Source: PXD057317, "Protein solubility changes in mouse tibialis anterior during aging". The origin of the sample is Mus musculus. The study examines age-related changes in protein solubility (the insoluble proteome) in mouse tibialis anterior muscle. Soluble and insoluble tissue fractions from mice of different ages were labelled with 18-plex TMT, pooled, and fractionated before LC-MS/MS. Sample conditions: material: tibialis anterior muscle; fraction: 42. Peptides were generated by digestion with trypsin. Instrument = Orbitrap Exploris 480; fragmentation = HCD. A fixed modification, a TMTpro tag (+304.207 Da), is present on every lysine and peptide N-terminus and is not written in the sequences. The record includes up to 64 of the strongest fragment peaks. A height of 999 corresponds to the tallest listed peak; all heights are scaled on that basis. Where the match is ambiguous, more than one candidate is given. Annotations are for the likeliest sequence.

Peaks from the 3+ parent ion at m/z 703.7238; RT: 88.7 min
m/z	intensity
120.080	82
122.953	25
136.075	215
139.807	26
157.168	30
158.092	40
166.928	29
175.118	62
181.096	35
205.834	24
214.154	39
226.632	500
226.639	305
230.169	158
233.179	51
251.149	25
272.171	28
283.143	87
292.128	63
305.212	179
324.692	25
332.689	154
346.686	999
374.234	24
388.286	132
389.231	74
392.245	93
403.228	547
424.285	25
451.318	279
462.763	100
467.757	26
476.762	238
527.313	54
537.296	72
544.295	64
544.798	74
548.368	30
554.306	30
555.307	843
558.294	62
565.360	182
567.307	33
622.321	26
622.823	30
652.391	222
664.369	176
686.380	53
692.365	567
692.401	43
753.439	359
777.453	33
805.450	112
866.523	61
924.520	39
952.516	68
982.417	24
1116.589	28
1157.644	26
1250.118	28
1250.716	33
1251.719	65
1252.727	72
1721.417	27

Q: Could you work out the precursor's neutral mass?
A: Applying (m/z − 1.00728) × 3 yields 2108.150 Da.

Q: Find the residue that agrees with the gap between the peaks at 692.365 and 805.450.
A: They sit 113.085 apart, and that matches leucine or isoleucine (L/I) (residue mass 113.084).

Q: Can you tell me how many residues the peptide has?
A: The peptide is 12 residues long.

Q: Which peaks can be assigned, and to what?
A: 451.318 [y1 +K], 565.360 [y2 +N], 652.391 [y3 +S], 753.439 [y4 +T], 866.523 [y5 +I], 1157.644 [y7 +YQ], 392.245 [b1 +S], 555.307 [b2 +Y], 692.365 [b3 +H], 346.686 [b3²⁺], 805.450 [b4 +I], 403.228 [b4²⁺], 952.516 [b5 +F], 476.762 [b5²⁺], 558.294 [b6²⁺ +Y], 622.321 [b7²⁺ +Q], 537.296 [b2-H2O], 467.757 [b5-H2O²⁺], 527.313 [a2], 664.369 [a3], 777.453 [a4], 924.520 [a5], 251.149 [int. HI], 292.128 [int. YQ], 120.080 [immonium F], 136.075 [immonium Y], 305.212 [whole tag], 622.823 [b7²⁺ iso1]

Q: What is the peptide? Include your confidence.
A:
  SYHIFYQITSNK (99%)

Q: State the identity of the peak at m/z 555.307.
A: m/z 555.307, ion b2, the first 2 residues (SY), charge 1+.

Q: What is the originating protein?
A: Myosin-2 (Myh2, G3UW82), residues 285 to 296; the same sequence is also encoded elsewhere (other genes: 1).

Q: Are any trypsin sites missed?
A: No site was missed.